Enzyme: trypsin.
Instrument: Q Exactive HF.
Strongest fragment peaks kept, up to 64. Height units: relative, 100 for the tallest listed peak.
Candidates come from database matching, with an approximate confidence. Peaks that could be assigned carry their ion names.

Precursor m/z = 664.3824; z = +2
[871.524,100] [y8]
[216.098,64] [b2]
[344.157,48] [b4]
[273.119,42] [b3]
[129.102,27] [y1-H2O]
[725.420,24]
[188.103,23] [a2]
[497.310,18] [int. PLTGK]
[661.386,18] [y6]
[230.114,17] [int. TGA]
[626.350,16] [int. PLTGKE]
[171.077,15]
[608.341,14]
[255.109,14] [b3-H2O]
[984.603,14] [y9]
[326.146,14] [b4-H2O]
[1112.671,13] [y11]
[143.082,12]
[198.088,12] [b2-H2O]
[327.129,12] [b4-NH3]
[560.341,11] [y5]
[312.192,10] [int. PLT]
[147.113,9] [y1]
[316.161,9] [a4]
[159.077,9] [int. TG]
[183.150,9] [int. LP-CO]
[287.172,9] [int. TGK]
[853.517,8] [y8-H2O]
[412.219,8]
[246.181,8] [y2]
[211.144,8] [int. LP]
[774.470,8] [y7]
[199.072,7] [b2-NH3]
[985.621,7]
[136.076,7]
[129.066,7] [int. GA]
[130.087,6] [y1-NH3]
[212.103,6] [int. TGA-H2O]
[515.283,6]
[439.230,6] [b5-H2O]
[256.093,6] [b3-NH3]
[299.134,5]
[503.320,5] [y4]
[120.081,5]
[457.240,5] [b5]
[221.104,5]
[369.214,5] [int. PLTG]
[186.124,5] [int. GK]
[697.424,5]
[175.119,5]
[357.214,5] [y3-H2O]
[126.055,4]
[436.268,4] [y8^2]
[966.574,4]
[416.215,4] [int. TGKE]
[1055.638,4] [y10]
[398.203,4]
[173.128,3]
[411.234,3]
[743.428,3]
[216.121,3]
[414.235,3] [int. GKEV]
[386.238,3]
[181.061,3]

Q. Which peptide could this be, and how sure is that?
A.
1. NTGALPLTGKEVK | near certain

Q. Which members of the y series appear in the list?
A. y1, y2, y4, y5, y6, y7, y8, y9, y10 and y11.